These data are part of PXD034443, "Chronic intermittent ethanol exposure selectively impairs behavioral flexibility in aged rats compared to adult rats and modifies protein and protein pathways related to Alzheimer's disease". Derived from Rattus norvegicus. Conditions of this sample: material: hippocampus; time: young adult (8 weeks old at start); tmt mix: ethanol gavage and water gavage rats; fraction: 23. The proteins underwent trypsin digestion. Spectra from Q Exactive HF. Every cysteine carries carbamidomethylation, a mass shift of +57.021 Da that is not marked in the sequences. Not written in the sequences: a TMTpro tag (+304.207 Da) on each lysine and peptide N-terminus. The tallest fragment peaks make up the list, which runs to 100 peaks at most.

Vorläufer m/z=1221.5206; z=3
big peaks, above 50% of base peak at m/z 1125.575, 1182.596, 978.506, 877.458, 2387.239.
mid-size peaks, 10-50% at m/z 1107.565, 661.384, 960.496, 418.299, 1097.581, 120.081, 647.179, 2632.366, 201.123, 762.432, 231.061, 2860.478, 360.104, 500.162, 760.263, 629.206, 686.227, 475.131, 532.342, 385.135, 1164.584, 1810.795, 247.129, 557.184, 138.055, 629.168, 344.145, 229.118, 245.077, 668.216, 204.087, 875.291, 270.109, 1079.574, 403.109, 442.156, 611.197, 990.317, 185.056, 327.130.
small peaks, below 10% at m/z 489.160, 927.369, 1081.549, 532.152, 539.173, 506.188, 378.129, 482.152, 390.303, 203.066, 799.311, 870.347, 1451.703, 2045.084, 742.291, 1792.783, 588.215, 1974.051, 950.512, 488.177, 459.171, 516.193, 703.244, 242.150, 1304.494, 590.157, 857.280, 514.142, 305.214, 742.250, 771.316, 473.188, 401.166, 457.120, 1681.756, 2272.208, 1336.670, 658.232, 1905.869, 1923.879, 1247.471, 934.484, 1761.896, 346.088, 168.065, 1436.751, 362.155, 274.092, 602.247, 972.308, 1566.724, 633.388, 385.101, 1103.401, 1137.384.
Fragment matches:
ion	m/z
y2+	247.13
y3+	362.16
b1+	418.30
b2+	532.34
b3+	661.38
b4+	762.43
b5+	877.46
b6+	978.51
b7+	1125.58
b8+	1182.60
b10+	1336.67
b11+	1451.70
b12+	1566.72
b13+	1681.76
b14+	1810.80
b15+	1923.88
y2-H2O+	229.12
y3-H2O+	344.15
y10-H2O+	1103.40
b6-H2O+	960.50
b7-H2O+	1107.57
b8-H2O+	1164.58
b14-H2O+	1792.78
b15-H2O+	1905.87
a1+	390.30
a3+	633.39
a6+	950.51
a7+	1097.58
int DD-CO	203.07
int DD	231.06
int IQ	242.15
int DE	245.08
int PGD	270.11
int GPGD	327.13
int DDD	346.09
int DDE	360.10
int FDD	378.13
int PGDD	385.14
int DDIG	401.17
int GDDD	403.11
int DIDD	459.17
int DDEI	473.19
int DDDE	475.13
int PGDDD	500.16
int QFDD	506.19
int PGDDDE	629.21
immonium F	120.08
whole tag	305.21
Assignment: INETDTFGPGDDDEIQFDDIGDDDEDIDDI
Assignment confidence: confident
Chemical formula: C147[13C]7H225N33[15N]2O68; Theoretical neutral mass: 3661.5400 Da; Precursor mass error: -0.0 ppm; Bond coverage: 16 of 29; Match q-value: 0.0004; Protein match: Eukaryotic translation initiation factor 1A (Eif1a, Q6VV72); Position in protein: 115-144; Residues whose order the peaks leave open: P9-G10, Q16-I27, D29-I30